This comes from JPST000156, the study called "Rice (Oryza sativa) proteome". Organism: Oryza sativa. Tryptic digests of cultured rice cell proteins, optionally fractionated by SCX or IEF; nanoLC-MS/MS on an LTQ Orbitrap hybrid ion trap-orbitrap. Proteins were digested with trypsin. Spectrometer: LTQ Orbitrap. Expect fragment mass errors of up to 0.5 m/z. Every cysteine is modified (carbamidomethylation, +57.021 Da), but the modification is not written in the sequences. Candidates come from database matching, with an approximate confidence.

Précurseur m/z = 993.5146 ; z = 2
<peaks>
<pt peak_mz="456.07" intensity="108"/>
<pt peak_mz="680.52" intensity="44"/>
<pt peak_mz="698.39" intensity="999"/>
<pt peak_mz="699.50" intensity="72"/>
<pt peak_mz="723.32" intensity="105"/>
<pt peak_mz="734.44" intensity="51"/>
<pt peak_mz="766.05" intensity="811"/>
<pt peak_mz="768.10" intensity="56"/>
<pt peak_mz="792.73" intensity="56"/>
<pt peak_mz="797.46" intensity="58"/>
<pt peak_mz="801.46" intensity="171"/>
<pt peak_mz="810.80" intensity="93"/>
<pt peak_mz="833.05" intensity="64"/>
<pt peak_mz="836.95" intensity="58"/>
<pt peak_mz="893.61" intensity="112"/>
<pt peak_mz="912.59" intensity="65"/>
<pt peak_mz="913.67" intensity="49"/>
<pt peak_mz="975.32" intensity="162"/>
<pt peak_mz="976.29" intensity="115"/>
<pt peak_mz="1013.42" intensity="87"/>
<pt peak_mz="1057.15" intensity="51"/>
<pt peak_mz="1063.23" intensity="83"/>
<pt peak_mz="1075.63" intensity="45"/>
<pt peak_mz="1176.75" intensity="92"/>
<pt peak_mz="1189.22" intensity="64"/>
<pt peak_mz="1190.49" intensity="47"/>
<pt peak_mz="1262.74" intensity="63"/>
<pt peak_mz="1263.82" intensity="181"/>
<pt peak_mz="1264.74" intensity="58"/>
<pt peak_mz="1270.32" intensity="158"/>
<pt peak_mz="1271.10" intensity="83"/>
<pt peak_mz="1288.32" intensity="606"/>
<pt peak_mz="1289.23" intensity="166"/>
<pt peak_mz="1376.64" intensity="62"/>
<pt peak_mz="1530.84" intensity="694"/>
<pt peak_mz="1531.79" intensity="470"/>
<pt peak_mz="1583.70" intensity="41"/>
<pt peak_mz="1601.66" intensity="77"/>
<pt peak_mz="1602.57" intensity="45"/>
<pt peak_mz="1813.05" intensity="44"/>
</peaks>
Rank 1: EALAAPGLSYTDVPNAQIR, 0.99
Modified residues: none
Chemical formula: C87H140N24O29
Calculated monoisotopic mass: 1985.0218 Da
Intensity explained: 80%
Bonds covered: 11 of 18
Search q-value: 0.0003
Annotation: b(5) 456.07; y(6) 698.39; y(6) isotope 699.50; b(8) 723.32; y(14) 2+ 766.05; y(7) 797.46; y(15) 2+ 801.46; y(16) 2+ 836.95; y(17) 2+ 893.61; y(8) 912.59; y(8) isotope 913.67; y(9) 1013.42; y(10) 1176.75; y(11) 1263.82; y(11) isotope 1264.74; b(13) 1288.32; b(13) isotope 1289.23; y(12) 1376.64; y(14) 1530.84; y(14) isotope 1531.79; y(15)-H2O 1583.70; y(15) 1601.66; y(15) isotope 1602.57